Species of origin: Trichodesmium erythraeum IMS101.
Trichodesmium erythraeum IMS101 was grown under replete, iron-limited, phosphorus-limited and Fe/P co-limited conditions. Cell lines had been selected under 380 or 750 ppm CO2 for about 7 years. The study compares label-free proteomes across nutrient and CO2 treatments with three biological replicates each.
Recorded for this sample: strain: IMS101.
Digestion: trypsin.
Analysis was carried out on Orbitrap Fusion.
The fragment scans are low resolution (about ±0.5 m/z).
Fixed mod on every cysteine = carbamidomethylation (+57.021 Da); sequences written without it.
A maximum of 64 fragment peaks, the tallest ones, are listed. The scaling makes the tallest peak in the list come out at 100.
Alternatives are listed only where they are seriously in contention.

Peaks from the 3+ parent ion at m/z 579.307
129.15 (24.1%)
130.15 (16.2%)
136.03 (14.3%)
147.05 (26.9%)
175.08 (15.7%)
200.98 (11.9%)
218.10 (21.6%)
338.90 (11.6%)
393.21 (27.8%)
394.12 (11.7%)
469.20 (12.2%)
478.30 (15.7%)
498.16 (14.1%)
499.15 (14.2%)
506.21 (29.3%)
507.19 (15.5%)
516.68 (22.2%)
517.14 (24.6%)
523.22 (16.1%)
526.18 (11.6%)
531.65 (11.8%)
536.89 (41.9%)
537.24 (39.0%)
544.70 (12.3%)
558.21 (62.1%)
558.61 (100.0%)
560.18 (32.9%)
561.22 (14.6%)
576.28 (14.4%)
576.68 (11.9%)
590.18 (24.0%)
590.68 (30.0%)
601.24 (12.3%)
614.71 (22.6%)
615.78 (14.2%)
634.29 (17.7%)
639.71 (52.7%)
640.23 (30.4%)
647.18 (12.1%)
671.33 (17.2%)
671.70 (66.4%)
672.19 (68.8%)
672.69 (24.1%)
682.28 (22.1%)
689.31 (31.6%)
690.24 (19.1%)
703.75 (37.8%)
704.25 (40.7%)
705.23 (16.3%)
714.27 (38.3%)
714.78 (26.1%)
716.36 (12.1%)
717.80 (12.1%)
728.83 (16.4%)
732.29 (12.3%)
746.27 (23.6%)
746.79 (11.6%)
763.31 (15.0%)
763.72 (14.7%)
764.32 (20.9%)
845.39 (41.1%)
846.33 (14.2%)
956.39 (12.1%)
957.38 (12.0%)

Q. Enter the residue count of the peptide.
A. Length: 16 residues.

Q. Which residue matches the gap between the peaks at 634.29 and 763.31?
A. The step is 129.02; glutamate (E) has residue mass 129.04 and matches it.

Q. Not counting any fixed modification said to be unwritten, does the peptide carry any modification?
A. No reportable modification.

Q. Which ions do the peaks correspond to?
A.
- 175.08: y1
- 560.18: y5
- 689.31: y6
- 845.39: y8
- 672.19: y12 2+
- 764.32: y14 2+
- 393.21: b4
- 506.21: b5
- 634.29: b6
- 763.31: b7
- 671.33: y6-H2O
- 956.39: y9-NH3
- 478.30: a5 or y9-H2O 2+
- 561.22: y5 13C
- 846.33: y8 13C

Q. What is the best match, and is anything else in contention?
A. HALALQEQGVENISAR (prob. 99%)

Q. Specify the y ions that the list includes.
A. y1, y5, y6, y8, y12 and y14.

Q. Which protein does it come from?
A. magnesium chelatase (Tery_0866, Q117Q2), residues 995 to 1010.

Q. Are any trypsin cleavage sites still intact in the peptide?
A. It has none.